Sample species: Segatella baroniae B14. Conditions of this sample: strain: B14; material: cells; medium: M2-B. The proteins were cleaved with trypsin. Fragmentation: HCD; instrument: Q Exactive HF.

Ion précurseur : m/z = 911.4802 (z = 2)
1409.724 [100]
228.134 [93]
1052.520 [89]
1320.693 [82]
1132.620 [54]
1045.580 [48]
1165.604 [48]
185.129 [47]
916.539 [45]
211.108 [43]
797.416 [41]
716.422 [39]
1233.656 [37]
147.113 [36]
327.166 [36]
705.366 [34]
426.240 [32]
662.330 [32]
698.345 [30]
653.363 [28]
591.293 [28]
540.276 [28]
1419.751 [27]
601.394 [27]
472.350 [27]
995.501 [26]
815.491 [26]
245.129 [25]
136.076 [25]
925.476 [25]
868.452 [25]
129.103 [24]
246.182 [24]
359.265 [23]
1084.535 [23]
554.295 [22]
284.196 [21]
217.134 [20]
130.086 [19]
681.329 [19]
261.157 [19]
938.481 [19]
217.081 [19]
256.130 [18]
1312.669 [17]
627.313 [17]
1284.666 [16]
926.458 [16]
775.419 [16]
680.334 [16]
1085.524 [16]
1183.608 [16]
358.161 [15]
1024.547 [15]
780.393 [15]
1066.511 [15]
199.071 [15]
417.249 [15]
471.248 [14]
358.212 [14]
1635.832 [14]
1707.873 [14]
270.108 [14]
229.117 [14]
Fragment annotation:
- y1-H2O, 129.103
- y1-NH3, 130.086
- Y immonium, 136.076
- y1, 147.113
- b2, 185.129
- LGG internal, 228.134
- y3, 261.157
- b3, 284.196
- PFL internal, 358.212
- y5, 417.249
- y6, 591.293
- y7, 662.330
- y14^2, 705.366
- y8, 775.419
- y9, 938.481
- y10, 995.501
- y11, 1052.520
- y12, 1165.604
- y13, 1312.669
- y14, 1409.724
Call: IAVEPFLGGYLAC[+71.0371]GVGGK (prob. 0.90)
Mods: propionamide on C13
Elemental formula: C84H132N20O23S
Precursor error: -2.0 ppm
Backbone bonds with an ion: 14 of 17
Source protein: Outer membrane protein beta-barrel domain-containing protein (PBR_0546, D8DZT1)
Protein positions: 146-163
Precursor neutral mass: 1820.946 Da